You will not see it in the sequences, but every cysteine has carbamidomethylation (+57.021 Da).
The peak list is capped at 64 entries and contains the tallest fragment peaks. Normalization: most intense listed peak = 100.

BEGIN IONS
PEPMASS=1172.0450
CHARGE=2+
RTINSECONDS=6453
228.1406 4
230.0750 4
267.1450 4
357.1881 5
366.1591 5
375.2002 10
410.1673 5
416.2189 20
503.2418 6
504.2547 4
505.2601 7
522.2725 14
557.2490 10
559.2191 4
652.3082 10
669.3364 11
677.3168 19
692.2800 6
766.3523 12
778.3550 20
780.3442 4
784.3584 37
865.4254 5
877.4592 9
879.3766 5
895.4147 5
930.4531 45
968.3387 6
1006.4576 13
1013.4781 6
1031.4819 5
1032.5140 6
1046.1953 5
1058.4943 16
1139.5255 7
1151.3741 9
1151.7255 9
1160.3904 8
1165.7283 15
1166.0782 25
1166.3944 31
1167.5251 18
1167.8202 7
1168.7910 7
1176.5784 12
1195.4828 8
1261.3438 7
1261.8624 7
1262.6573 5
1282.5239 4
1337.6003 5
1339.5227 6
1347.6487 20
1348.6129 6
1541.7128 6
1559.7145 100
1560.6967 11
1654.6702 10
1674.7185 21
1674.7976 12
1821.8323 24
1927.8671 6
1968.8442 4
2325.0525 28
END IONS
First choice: QVFFFDPDGNGLEVTSSSPGDK
Confidence: 99%
PTMs: none | Formula: C104H151N25O37 | Calculated monoisotopic mass: 2342.0703 Da | Explained intensity: 53% | Bond coverage: 12 of 21 | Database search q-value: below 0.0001 | Precursor neutral mass: 2342.075 Da
Peak identities: {"b(3)-H2O": 357.1881, "b(3)": 375.2002, "internal FFD": 410.1673, "y(4)": 416.2189, "y(5)": 503.2418, "b(4)-H2O": 504.2547, "b(4)": 522.2725, "b(5)-NH3": 652.3082, "b(5)": 669.3364, "y(7)": 677.3168, "b(6)-H2O": 766.3523, "y(8)": 778.3550, "b(6)": 784.3584, "y(10)": 1006.4576, "y(20)++": 1058.4943, "b(10)": 1167.5251, "y(12)": 1176.5784, "b(12)": 1337.6003, "y(14)": 1347.6487, "y(16)-H2O": 1541.7128, "y(16)": 1559.7145, "y(17)": 1674.7185, "y(18)": 1821.8323, "b(18)": 1927.8671, "y(19)": 1968.8442}

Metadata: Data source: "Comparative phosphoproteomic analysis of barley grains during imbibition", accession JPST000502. Sample conditions: organism: Hordeum vulgare; strain: Golden Promise; material: embryo; extract: phosphopeptide enrichment (HAMMOC, titania). The peptides come from proteins digested with trypsin. What were the spectra measured on? TripleTOF 5600.